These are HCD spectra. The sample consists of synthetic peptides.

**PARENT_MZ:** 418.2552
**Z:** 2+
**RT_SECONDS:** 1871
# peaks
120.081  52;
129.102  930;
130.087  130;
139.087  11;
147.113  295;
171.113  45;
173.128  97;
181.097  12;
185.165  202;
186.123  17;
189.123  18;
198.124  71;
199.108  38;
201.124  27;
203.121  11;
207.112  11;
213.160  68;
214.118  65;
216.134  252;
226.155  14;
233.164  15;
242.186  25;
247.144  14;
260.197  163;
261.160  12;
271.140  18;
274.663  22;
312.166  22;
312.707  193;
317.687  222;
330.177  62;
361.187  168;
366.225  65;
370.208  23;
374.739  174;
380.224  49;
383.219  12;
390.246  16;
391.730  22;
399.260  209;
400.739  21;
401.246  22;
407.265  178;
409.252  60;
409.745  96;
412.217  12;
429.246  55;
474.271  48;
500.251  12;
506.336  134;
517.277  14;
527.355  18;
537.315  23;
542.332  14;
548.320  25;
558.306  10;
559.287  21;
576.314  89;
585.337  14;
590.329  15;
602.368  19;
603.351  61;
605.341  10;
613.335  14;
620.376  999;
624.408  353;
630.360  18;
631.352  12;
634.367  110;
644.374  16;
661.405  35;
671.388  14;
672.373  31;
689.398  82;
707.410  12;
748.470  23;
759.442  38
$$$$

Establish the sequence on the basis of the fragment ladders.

The precursor ion at m/z 418.2552 carries charge 2+, so its neutral mass is 834.496 Da.

The y ions, taken from the C-terminus, build up from water plus a proton (19.018):
y1 147.113: +128.095 = K
y2 260.197: +113.084 = L/I
y3 407.265: +147.068 = F
y4 506.336: +99.071 = V
y5 620.376: +114.040 = N
y6 748.470: +128.094 = K
End of the y ladder to MH+: 87.03 = S

In the b series, reading runs from the N-terminus and begins at a proton (1.007):
b2 216.134: +215.127 = a gap, perhaps K + S
b3 330.177: +114.043 = N
b4 429.246: +99.069 = V
b5 576.314: +147.068 = F
b6 689.398: +113.084 = L/I
Gap between the last b ion and the whole peptide (MH+, less water): 128.09 = K

It matches SKNVFLK, which is 834.496 Da by calculation. The mass differences alone cannot distinguish L from I.

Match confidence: firm, 99%
Fragment ions:
147.113 y_1
260.197 y_2
407.265 y_3
506.336 y_4
620.376 y_5
748.470 y_6
374.739 y_6²⁺
216.134 b_2
330.177 b_3
429.246 b_4
576.314 b_5
689.398 b_6
129.102 y_1-H2O
130.087 y_1-NH3
242.186 y_2-H2O
603.351 y_5-NH3
366.225 y_6-NH3²⁺
198.124 b_2-H2O
199.108 b_2-NH3
312.166 b_3-H2O
412.217 b_4-NH3
558.306 b_5-H2O
559.287 b_5-NH3
671.388 b_6-H2O
672.373 b_6-NH3
548.320 a_5
661.405 a_6
409.252 prec-H2O²⁺
409.745 prec-NH3²⁺
186.123 internal NV-CO
214.118 internal NV
233.164 internal FL-CO
247.144 internal VF
261.160 internal FL
361.187 internal NVF
474.271 internal NVFL
120.081 imm(F)